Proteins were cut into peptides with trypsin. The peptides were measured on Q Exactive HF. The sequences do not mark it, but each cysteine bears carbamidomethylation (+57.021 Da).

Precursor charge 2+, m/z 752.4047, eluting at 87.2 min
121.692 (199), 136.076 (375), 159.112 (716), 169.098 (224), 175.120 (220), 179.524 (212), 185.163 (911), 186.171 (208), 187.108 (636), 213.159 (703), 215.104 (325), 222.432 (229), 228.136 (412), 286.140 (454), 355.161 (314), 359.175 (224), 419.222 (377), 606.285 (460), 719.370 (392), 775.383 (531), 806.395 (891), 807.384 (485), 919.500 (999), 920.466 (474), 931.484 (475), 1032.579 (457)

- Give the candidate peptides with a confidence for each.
  SVVDAILSLTESNR (near certain, 99%)

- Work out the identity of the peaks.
  * 175.120 = y1
* 606.285 = y5
* 719.370 = y6
* 806.395 = y7
* 919.500 = y8
* 1032.579 = y9
* 187.108 = b2
* 169.098 = b2-H2O
* 159.112 = a2
* 215.104 = int(VD)
* 286.140 = int(VDA)